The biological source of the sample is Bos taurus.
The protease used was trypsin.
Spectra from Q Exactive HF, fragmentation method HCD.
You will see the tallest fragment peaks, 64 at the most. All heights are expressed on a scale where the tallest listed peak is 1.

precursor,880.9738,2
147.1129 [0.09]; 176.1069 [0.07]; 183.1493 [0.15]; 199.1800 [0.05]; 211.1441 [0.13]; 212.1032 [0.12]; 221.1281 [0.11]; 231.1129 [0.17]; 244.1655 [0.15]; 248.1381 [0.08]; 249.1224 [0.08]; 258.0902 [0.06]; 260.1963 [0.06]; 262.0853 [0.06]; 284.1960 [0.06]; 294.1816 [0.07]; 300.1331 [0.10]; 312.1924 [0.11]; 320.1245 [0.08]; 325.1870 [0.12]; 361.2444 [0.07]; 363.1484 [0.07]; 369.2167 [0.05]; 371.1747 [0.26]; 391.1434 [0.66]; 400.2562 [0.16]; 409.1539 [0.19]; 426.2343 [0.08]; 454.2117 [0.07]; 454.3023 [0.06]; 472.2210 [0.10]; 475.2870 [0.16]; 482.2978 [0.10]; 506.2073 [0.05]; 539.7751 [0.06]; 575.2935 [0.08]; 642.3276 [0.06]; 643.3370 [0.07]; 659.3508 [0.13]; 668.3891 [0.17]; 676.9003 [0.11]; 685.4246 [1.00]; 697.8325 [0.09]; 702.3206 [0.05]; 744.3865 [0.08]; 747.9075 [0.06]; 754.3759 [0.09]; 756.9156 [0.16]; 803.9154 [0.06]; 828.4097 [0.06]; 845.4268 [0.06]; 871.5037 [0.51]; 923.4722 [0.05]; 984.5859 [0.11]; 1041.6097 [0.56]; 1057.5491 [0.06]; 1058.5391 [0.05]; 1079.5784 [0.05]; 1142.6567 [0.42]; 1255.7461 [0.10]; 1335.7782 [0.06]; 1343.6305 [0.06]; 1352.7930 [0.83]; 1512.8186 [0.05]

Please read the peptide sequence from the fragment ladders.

With m/z 880.9738 and charge 2+, the precursor has a neutral mass of 1759.933 Da.

The y series goes from the C-terminus, and its starting value is water plus a proton (19.018):
y1 147.1129: +128.0951 = K
y2 260.1963: +113.0834 = L/I
y3 361.2444: +101.0481 = T
y4 475.2870: +114.0426 = N
y6 685.4246: +210.1376 = tentatively L/I + P, order unknown
y7 871.5037: +186.0791 = W
y8 984.5859: +113.0822 = L/I
y9 1041.6097: +57.0238 = G
y10 1142.6567: +101.0470 = T
y11 1255.7461: +113.0894 = L/I
y12 1352.7930: +97.0469 = P
y13 1512.8186: +160.0256 = C(+57.02)
How far from the last y ion to MH+? 248.12 = tentatively F + T, order unknown

b series, N-terminal end first, starting from the mass of a proton (1.007):
b2 249.1224: +248.1151 = tentatively F + T, order unknown
b3 409.1539: +160.0315 = C(+57.02)
b4 506.2073: +97.0534 = P

Together the steps give <248.1151>C(+57.02)PLTGLW<210.1376>NTLK, with each open stretch written as its mass. I and L are not distinguished.

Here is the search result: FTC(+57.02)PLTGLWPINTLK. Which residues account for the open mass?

248.1151 = FT (calculated 248.116)
210.1376 = PI (calculated 210.137)
Whole peptide: calculated 1759.933 Da, measured 1759.933.

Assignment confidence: almost certain
Fragment assignments:
| m/z | ion |
|---|---|
| 147.1129 | y1 |
| 183.1493 | int PL-CO |
| 211.1441 | int PL |
| 221.1281 | a2 |
| 231.1129 | b2-H2O |
| 249.1224 | b2 |
| 258.0902 | int C(+57.02)P |
| 260.1963 | y2 |
| 262.0853 | int TC(+57.02) |
| 294.1816 | int PLT-H2O |
| 312.1924 | int PLT |
| 325.1870 | int PIN |
| 361.2444 | y3 |
| 371.1747 | int C(+57.02)PL |
| 391.1434 | b3-H2O |
| 409.1539 | b3 |
| 426.2343 | int PINT |
| 472.2210 | int TC(+57.02)PL |
| 475.2870 | y4 |
| 482.2978 | int PLTGL |
| 506.2073 | b4 |
| 676.9003 | y12(2+) |
| 685.4246 | y6 |
| 747.9075 | y13-H2O(2+) |
| 756.9156 | y13(2+) |
| 871.5037 | y7 |
| 984.5859 | y8 |
| 1041.6097 | y9 |
| 1142.6567 | y10 |
| 1255.7461 | y11 |
| 1335.7782 | y12-NH3 |
| 1352.7930 | y12 |
| 1512.8186 | y13 |